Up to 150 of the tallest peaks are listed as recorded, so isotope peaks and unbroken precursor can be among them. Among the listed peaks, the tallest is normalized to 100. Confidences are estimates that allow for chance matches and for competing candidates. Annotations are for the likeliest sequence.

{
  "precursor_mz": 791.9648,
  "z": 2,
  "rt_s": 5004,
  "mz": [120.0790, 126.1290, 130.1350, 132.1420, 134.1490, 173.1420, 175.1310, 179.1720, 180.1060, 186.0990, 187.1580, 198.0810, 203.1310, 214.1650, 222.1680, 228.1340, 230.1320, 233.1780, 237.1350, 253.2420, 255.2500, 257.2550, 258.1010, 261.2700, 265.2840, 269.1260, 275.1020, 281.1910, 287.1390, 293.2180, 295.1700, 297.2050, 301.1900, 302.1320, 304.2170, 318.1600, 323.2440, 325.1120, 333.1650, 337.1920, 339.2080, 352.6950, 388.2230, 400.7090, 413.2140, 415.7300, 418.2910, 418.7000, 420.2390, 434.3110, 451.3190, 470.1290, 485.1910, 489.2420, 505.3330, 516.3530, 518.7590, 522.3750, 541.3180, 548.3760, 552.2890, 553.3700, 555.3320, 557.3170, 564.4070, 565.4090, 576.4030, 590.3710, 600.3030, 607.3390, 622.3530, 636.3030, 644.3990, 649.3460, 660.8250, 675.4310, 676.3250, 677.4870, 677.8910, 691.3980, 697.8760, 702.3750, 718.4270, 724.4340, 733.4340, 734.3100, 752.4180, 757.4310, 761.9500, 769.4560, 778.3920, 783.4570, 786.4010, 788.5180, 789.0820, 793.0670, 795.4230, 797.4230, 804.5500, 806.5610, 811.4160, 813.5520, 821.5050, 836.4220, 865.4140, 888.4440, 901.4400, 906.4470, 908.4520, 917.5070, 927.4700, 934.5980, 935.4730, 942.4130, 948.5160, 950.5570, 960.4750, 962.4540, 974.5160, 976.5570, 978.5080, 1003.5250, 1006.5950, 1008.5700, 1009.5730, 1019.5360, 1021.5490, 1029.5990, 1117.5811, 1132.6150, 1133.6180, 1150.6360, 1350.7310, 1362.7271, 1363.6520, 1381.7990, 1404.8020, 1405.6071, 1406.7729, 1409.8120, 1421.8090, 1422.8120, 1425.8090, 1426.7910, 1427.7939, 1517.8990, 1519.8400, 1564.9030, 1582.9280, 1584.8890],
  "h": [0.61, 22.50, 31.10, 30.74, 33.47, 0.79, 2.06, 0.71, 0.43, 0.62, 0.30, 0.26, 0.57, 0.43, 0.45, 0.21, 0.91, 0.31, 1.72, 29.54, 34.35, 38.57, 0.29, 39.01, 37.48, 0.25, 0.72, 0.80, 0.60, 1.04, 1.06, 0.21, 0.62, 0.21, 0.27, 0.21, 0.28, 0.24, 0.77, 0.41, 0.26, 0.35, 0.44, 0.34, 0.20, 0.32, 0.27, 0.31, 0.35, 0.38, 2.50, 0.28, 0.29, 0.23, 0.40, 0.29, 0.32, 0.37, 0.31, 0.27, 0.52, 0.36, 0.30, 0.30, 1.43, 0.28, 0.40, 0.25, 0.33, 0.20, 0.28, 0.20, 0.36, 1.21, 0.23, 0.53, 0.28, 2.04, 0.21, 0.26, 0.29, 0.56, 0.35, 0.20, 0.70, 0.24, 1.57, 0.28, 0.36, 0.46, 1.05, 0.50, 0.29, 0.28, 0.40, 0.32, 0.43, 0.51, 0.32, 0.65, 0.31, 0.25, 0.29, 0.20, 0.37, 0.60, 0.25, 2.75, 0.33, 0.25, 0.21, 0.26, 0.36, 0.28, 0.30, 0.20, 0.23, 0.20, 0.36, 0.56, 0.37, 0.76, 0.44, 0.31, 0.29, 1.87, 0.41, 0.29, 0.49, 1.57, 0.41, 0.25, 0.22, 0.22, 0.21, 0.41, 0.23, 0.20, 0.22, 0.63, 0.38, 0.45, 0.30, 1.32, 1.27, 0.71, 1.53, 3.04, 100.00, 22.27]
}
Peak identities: {"451.3190": "y1", "564.4070": "y2", "677.4870": "y3", "420.2390": "b1", "649.3460": "b3", "778.3920": "b4", "906.4470": "b5", "1019.5360": "b6", "1132.6150": "b7", "788.5180": "y4-17", "888.4440": "b5-18", "783.4570": "prec-17(2+)", "1582.9280": "prec", "126.1290": "reporter", "130.1350": "reporter", "132.1420": "reporter", "134.1490": "reporter", "565.4090": "y2 isotope", "1133.6180": "b7 isotope"}
Possible sequences:
1. (tmtpro)-DTQEQLLK(tmtpro)	90%
Modified residues: a TMTpro tag on the N-terminus and a TMTpro tag on K8; Error: -4.6 ppm; Bonds covered: 6 of 7; Measured neutral mass: 1581.915 Da; Residues whose order the peaks leave open: T2-Q3

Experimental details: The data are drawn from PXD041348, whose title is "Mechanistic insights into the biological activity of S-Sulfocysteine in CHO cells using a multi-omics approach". Sample from Cricetulus griseus. Sample details: run type: fraction series; strain: CHO-K1 GS; material: cells; extract: tryptic peptides, high pH reversed-phase fraction; fraction: fraction 2. Digestion was done with trypsin. Recorded on timsTOF Pro.